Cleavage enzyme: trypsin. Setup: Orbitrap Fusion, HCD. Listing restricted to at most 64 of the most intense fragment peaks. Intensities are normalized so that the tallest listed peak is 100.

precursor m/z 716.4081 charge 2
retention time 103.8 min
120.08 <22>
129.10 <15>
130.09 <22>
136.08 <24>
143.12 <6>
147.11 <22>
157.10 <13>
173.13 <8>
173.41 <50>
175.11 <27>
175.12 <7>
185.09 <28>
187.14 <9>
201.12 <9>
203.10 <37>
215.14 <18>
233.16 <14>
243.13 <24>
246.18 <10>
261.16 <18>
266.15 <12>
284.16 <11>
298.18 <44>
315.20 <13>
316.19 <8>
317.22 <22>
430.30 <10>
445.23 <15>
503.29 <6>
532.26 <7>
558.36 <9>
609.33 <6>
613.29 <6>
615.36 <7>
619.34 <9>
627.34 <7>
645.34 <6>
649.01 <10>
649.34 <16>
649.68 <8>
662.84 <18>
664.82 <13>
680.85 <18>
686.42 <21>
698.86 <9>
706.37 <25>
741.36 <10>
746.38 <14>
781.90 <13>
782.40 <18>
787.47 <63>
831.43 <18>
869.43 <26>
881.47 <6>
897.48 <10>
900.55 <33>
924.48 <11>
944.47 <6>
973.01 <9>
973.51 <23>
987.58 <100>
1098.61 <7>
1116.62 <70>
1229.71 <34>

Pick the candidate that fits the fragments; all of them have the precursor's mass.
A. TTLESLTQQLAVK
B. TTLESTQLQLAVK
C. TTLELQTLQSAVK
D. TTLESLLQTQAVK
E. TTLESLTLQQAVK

Candidate A.

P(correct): 0.99
Ions assigned: 147.11 = y1, 246.18 = y2, 317.22 = y3, 430.30 = y4, 558.36 = y5, 686.42 = y6, 787.47 = y7, 900.55 = y8, 987.58 = y9, 1116.62 = y10, 1229.71 = y11, 615.36 = y11++, 203.10 = b2, 316.19 = b3, 445.23 = b4, 532.26 = b5, 645.34 = b6, 746.38 = b7, 129.10 = y1-H2O, 130.09 = y1-NH3, 1098.61 = y10-H2O, 185.09 = b2-H2O, 298.18 = b3-H2O, 627.34 = b6-H2O, 175.11 = a2, 173.13 = internal SL-CO, 187.14 = internal TL-CO, 201.12 = internal SL, 215.14 = internal TL, 243.13 = internal LE